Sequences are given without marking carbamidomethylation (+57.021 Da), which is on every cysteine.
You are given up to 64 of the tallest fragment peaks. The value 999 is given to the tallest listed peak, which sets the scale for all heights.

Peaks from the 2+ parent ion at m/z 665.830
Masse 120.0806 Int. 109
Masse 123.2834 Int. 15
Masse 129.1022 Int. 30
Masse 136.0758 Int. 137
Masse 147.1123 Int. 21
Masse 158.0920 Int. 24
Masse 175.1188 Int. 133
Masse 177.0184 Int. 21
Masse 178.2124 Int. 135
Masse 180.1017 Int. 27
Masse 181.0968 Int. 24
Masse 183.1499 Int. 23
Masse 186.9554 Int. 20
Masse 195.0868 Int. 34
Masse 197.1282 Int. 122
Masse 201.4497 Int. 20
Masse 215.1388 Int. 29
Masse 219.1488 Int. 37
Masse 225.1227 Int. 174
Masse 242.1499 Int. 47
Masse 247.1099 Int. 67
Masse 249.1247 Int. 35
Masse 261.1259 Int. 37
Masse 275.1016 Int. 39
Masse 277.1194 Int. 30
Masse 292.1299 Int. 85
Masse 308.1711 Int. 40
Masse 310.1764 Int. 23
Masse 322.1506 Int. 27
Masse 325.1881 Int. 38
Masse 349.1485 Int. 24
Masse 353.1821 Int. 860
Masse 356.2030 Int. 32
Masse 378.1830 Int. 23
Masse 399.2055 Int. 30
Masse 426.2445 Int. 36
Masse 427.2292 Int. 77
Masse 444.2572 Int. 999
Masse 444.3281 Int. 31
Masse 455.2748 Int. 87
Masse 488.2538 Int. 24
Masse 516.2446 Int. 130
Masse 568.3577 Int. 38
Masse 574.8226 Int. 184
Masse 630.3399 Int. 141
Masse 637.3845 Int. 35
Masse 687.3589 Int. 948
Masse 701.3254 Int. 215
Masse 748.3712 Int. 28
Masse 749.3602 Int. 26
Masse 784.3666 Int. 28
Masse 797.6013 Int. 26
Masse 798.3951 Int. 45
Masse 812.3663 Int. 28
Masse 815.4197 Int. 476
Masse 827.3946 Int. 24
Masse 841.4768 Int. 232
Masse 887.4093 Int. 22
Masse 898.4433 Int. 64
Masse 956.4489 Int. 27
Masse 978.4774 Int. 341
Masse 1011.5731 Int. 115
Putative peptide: [Gln->pyro-Glu]-QLQYQGWPTAR
Estimated confidence: secure, 99%
Modified residues: cyclisation to pyroglutamate on the N-terminus | Elemental formula: C61H87N17O17 | Intensity explained: 73% | Backbone bonds with an ion: 7 of 10 | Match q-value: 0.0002
Identified fragments:
ion	m/z
y1	175.12
y4	444.26
y5	630.34
y6	687.36
y7	815.42
y8	978.48
b2	225.12
b3	353.18
b4	516.24
b6	701.33
b7	887.41
y1-NH3	158.09
y4-H2O	426.24
y4-NH3	427.23
y7-NH3	798.40
y7-H2O^2	399.21
a2	197.13
a3	325.19
a4	488.25
int. LQ	242.15
int. QY	292.13
int. YQG	349.15
immonium Y	136.08

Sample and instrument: Organisms in this study: Spodoptera frugiperda and Trichoplusia ni. The sample: strain: High Five; material: cells; extract: tryptic peptides, high pH reversed-phase prefractionated; method: MaxQuant Andromeda peak list, HCD FTMS. Enzymatic digestion was performed using trypsin. Fragment m/z values are singly charged equivalents where a charge could be assigned, and as recorded otherwise.